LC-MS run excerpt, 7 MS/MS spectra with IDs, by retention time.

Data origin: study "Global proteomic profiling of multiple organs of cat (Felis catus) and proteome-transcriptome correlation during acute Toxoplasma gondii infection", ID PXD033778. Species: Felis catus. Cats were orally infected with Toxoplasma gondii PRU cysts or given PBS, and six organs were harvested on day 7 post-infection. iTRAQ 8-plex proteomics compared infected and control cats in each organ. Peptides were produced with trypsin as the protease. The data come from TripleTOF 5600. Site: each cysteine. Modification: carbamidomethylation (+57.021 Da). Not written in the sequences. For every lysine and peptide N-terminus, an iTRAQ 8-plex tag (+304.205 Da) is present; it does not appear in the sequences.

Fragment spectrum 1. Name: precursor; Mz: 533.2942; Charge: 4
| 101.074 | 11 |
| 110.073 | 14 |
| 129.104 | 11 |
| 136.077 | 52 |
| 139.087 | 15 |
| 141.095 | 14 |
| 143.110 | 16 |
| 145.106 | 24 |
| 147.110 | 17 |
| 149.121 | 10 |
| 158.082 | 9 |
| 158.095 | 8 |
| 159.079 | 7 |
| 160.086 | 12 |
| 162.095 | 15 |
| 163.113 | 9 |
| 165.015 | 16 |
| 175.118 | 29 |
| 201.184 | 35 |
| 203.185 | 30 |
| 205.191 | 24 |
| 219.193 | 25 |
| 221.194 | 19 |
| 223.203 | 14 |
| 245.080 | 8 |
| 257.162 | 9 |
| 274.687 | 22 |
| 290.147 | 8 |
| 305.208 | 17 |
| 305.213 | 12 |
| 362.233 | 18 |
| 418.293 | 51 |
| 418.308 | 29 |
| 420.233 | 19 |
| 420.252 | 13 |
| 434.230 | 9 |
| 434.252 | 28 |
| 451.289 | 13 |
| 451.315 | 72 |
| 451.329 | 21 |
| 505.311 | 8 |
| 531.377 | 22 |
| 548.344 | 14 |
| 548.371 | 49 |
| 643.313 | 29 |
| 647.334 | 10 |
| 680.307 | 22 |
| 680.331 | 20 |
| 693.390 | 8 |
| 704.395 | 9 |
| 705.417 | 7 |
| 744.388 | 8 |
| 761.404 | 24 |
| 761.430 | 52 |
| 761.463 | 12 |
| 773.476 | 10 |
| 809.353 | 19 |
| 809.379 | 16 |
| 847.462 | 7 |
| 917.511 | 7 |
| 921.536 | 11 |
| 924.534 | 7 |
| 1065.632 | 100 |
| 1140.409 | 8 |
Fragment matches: 451.315 = y1 +K, 548.371 = y2 +P, 274.687 = y2^2, 418.293 = b1 +L, 531.377 = b2 +L, 773.476 = b5 +GGQ, 136.077 = Imm-Y, 305.208 = intact tag
Interpretation: LLGGQTSYQSAGDPK
Confidence: high
Modified residues: only the fixed ones
Theoretical neutral mass: 2129.1578 Da
Precursor mass error: -4.7 ppm
Species: Felis catus
Neutral mass: 2129.148 Da

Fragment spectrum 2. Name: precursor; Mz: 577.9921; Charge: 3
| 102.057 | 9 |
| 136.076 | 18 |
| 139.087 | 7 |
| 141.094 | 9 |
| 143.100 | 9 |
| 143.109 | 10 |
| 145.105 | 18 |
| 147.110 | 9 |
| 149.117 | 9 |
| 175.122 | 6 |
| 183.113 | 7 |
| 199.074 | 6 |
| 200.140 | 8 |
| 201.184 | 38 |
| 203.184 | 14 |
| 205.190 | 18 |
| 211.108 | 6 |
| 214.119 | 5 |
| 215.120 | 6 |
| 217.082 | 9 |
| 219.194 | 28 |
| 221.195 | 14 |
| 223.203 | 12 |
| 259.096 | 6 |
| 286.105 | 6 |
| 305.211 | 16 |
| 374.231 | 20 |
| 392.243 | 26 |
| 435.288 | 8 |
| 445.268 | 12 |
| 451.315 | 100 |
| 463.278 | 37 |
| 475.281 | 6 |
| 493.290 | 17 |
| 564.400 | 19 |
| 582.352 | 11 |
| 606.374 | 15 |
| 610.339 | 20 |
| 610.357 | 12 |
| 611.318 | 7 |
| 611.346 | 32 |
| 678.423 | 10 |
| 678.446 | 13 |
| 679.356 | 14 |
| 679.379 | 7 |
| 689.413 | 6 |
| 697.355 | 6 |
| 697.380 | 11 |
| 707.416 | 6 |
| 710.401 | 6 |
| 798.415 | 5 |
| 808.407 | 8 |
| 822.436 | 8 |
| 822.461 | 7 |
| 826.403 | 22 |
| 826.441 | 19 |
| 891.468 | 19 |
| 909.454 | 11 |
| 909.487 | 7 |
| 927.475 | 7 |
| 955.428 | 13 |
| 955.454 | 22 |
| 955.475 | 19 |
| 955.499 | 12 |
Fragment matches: 451.315 = y1 +K, 564.400 = y2 +I, 678.446 = y3 +N, 392.243 = b1 +S, 463.278 = b2 +A, 610.357 = b3 +F, 697.380 = b4 +S, 826.441 = b5 +E, 955.475 = b6 +E, 445.268 = b2-18, 679.379 = b4-18, 808.407 = b5-18, 435.288 = a2, 582.352 = a3, 927.475 = a6, 305.211 = intact tag
Interpretation: SAFSEEVNIK
Confidence: very high
Modified residues: only the fixed ones
Theoretical neutral mass: 1730.9664 Da
Precursor mass error: -6.9 ppm
Species: Felis catus
Neutral mass: 1730.954 Da

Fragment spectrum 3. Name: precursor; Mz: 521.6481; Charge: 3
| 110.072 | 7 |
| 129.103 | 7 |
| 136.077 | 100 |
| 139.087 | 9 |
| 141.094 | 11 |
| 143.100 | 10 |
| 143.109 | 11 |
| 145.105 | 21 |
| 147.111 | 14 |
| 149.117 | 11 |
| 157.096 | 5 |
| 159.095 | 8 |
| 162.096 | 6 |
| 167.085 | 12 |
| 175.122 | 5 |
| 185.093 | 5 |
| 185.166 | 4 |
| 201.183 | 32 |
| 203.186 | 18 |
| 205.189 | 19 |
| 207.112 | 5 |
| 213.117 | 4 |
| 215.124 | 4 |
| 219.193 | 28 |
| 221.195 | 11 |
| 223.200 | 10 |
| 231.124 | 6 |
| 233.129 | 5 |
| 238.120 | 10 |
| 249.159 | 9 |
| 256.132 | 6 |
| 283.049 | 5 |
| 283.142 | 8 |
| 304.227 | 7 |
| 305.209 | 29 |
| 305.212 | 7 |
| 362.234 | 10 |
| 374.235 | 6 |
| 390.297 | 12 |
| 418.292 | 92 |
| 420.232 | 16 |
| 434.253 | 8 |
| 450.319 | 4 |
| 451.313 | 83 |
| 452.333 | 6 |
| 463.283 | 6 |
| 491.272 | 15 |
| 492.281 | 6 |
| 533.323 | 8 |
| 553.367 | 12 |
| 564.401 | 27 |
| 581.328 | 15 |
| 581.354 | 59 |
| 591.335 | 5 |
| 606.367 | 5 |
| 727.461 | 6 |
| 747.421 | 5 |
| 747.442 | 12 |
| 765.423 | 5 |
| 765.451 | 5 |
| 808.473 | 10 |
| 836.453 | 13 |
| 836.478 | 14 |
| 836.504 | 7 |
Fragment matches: 451.313 = y1 +K, 564.401 = y2 +I, 727.461 = y3 +Y, 418.292 = b1 +I, 581.354 = b2 +Y, 765.451 = b4 +PS, 836.478 = b5 +A, 747.442 = b4-18, 390.297 = a1, 553.367 = a2, 136.077 = Imm-Y, 305.212 = intact tag
Interpretation: IYPSAYIK
Confidence: very high
Modified residues: only the fixed ones
Theoretical neutral mass: 1561.9329 Da
Precursor mass error: -6.7 ppm
Species: Felis catus
Neutral mass: 1561.922 Da

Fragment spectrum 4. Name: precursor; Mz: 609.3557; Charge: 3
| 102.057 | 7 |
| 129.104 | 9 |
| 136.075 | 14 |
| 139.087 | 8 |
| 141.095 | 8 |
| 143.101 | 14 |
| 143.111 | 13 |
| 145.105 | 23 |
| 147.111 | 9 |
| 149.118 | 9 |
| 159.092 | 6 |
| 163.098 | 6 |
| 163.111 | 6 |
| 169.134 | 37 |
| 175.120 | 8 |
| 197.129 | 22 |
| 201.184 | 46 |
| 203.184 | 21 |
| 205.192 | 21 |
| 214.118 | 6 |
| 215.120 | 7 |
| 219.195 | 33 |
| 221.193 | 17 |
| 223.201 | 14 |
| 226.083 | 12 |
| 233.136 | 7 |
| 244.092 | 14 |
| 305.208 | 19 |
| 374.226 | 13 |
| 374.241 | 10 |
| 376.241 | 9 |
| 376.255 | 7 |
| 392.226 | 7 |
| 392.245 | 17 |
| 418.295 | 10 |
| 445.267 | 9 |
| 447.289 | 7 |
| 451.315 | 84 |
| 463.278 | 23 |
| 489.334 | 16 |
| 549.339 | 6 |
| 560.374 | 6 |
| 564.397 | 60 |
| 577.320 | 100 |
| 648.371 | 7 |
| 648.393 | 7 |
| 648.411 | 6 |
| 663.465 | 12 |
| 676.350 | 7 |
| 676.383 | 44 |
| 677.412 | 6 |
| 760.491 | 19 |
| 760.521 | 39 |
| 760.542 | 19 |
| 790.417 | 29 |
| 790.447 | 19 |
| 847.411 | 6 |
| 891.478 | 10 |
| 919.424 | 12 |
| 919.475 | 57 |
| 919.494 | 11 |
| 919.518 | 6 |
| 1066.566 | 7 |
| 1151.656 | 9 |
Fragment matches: 451.315 = y1 +K, 564.397 = y2 +L, 663.465 = y3 +V, 760.521 = y4 +P, 392.245 = b1 +S, 463.278 = b2 +A, 577.320 = b3 +N, 676.383 = b4 +V, 790.417 = b5 +N, 919.475 = b6 +E, 445.267 = b2-18, 648.393 = a4, 891.478 = a6, 169.134 = internal-PV-28, 197.129 = internal-PV, 214.118 = internal-NV, 244.092 = internal-NE, 305.208 = intact tag
Interpretation: SANVNEFPVLK
Confidence: very high
Modified residues: only the fixed ones
Theoretical neutral mass: 1825.0559 Da
Precursor mass error: -5.8 ppm
Species: Felis catus
Neutral mass: 1825.045 Da

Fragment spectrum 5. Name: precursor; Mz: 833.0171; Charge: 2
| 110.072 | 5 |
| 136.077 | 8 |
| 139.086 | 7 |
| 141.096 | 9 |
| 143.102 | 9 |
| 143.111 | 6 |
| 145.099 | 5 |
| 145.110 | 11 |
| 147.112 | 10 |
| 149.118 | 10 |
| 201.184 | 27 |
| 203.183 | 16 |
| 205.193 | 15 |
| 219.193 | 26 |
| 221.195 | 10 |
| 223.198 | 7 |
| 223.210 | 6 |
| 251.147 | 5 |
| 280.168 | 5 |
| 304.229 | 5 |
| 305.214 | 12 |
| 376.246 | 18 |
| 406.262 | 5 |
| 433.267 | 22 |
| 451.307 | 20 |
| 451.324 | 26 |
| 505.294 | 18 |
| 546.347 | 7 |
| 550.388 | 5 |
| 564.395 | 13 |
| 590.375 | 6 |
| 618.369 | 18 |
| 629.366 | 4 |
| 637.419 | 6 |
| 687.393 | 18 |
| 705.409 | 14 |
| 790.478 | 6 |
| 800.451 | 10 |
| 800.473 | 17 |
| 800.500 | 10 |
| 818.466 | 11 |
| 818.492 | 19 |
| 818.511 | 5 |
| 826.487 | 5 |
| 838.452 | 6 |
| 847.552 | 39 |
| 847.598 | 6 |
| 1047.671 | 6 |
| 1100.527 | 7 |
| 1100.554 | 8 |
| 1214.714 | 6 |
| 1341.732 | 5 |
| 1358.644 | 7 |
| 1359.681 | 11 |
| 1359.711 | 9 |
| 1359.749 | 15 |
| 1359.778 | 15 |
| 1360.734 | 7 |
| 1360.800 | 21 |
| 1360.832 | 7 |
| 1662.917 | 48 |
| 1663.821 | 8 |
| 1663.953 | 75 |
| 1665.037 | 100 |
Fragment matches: 451.324 = y1 +K, 550.388 = y2 +V, 637.419 = y3 +S, 847.552 = y5 +PL, 1047.671 = y7 +SI, 376.246 = b1 +A, 505.294 = b2 +E, 618.369 = b3 +I, 705.409 = b4 +S, 818.492 = b5 +I, 1214.714 = b9, 687.393 = b4-18, 800.473 = b5-18, 590.375 = a3, 1665.037 = p, 305.214 = intact tag
Interpretation: AEISIPLSVK
Confidence: very high
Modified residues: only the fixed ones
Theoretical neutral mass: 1664.0334 Da
Precursor mass error: -8.2 ppm
Species: Felis catus
Neutral mass: 1664.020 Da

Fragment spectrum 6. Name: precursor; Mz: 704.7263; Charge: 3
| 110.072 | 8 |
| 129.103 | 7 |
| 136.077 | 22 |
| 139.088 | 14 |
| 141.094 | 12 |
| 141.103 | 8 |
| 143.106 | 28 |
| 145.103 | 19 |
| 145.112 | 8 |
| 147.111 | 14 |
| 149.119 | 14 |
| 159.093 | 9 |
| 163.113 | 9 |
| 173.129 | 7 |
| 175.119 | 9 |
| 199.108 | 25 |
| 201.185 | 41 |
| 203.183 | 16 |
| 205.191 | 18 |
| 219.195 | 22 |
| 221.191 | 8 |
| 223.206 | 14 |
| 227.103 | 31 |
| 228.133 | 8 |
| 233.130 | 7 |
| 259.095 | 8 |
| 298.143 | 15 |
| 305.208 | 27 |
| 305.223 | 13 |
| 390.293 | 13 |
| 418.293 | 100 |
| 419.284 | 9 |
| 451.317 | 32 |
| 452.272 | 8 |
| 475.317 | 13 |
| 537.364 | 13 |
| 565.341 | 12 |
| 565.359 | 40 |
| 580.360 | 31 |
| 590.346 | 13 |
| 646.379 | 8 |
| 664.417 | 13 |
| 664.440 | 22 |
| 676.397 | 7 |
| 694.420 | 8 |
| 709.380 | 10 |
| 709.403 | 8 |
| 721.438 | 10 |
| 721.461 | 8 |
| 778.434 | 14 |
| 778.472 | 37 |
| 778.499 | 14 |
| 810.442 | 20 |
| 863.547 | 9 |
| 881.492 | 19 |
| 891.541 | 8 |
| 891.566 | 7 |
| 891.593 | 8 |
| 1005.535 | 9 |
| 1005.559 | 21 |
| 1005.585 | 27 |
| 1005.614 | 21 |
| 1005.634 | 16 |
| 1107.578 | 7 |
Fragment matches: 451.317 = y1 +K, 580.360 = y2 +E, 709.403 = y3 +E, 810.442 = y4 +T, 881.492 = y5 +A, 1107.578 = y7 +PE, 418.293 = b1 +I, 565.359 = b2 +F, 664.440 = b3 +V, 721.461 = b4 +G, 778.472 = b5 +G, 891.566 = b6 +L, 1005.614 = b7 +N, 537.364 = a2, 228.133 = internal-GGL
Interpretation: IFVGGLNPEATEEK
Confidence: very high
Modified residues: only the fixed ones
Theoretical neutral mass: 2111.1724 Da
Precursor mass error: -7.2 ppm
Neutral mass: 2111.157 Da

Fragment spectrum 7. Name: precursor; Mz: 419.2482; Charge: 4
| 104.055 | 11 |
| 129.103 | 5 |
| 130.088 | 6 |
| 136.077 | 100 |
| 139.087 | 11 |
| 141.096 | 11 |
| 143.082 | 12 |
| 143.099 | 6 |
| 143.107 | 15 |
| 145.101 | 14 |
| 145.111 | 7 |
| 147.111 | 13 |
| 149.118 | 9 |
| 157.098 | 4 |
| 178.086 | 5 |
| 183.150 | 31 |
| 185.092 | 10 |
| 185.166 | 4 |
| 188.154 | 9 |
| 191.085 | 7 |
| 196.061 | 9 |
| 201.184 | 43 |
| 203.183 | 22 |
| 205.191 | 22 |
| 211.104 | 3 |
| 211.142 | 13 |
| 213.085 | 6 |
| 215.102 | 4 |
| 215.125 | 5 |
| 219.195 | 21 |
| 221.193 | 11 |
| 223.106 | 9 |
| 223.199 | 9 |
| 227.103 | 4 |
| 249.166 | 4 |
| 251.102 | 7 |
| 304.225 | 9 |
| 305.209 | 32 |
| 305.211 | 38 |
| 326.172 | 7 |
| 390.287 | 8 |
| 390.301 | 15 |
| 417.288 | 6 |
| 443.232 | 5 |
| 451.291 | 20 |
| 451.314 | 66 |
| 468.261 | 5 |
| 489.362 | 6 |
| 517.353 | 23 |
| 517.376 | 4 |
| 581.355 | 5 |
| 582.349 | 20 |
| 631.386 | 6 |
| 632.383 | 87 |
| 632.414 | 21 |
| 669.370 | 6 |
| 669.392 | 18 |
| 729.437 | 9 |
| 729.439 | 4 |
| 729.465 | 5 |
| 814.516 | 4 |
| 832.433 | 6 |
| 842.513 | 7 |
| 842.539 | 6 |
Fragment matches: 451.314 = y1 +K, 582.349 = y2 +M, 669.392 = y3 +S, 832.433 = y4 +Y, 517.353 = b2 +LV, 632.383 = b3 +D, 729.439 = b4 +P, 842.539 = b5 +L, 390.301 = a1, 489.362 = a2, 104.055 = Imm-M, 136.077 = Imm-Y, 305.211 = intact tag
Interpretation: LVDPLYSMK
Confidence: very high
Modified residues: only the fixed ones
Theoretical neutral mass: 1672.9683 Da
Precursor mass error: -2.8 ppm
Species: Felis catus
Neutral mass: 1672.964 Da